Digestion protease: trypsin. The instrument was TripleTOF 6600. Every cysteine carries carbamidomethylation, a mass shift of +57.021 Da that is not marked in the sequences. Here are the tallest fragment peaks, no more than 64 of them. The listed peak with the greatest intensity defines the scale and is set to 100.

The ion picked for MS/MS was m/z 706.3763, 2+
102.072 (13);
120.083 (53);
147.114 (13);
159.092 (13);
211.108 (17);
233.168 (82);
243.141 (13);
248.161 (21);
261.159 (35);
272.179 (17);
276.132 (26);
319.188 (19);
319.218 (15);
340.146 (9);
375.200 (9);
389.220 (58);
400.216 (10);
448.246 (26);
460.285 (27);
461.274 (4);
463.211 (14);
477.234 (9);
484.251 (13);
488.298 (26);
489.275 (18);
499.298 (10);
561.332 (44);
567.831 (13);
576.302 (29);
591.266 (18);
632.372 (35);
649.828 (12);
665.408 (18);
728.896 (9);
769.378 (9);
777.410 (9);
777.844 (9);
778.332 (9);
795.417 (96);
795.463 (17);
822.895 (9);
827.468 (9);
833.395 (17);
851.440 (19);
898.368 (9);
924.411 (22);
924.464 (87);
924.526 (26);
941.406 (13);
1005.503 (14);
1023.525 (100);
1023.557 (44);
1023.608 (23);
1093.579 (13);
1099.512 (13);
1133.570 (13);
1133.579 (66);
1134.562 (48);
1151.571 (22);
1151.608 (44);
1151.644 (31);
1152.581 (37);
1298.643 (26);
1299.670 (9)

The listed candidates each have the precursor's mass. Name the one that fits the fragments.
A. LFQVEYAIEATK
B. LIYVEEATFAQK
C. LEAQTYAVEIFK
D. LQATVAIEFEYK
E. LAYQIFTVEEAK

Answer: A, LFQVEYAIEATK.

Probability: 99%
Peak identities: 120.083 -> immonium F, 147.114 -> y1, 233.168 -> a2, 243.141 -> b2-18, 248.161 -> y2, 261.159 -> b2, 276.132 -> int FQ, 319.188 -> y3, 375.200 -> int FQV, 389.220 -> b3, 448.246 -> y4, 477.234 -> int EYAI, 488.298 -> b4, 561.332 -> y5, 576.302 -> y10(2+), 632.372 -> y6, 649.828 -> y11(2+), 777.410 -> y7-18, 795.417 -> y7, 833.395 -> b7-18, 851.440 -> b7, 924.464 -> y8, 1005.503 -> y9-18, 1023.525 -> y9, 1093.579 -> b9, 1133.579 -> y10-18, 1134.562 -> y10-17, 1151.608 -> y10, 1298.643 -> y11